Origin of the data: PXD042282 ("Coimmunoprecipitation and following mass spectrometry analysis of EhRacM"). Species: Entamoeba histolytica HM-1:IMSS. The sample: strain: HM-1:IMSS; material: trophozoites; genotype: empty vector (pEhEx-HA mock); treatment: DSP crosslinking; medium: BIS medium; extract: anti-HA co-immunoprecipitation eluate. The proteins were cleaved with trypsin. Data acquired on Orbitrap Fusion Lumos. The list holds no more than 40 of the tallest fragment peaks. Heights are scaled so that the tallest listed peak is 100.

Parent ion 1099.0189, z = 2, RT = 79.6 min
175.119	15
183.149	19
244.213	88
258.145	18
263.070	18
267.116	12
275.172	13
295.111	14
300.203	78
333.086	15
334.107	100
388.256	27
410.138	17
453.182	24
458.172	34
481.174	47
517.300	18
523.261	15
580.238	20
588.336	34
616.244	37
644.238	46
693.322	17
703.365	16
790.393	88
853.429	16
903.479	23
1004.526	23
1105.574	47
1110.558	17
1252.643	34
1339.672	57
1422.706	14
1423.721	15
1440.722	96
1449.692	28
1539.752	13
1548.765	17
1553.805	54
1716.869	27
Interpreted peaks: y2 = 275.172; y3 = 388.256; y4 = 517.300; y5 = 588.336; y6 = 703.365; y7 = 790.393; y8 = 903.479; y9 = 1004.526; y10 = 1105.574; y11 = 1252.643; y12 = 1339.672; y13 = 1440.722; y14 = 1553.805; y15 = 1716.869; b3 = 334.107; b4 = 481.174; b5 = 644.238; y2-NH3 = 258.145; y13-H2O = 1422.706; b5-CH4SO = 580.238; b6-CH4SO = 693.322; a4 = 453.182; a5 = 616.244; internal-DM(ox) = 263.070; internal-M(ox)F-CO = 267.116; internal-M(ox)F = 295.111; internal-DM(ox)F = 410.138; internal-M(ox)FY = 458.172; y13-H2O 13C = 1423.721
Top candidate: ADM(ox)FYITSFTTISDAELQK, probability 99%
Modifications: oxidation on M3
Formula: C98H149N21O34S
Precursor mass error: -2.9 ppm
Intensity explained: 76%
Protein's organism: Entamoeba histolytica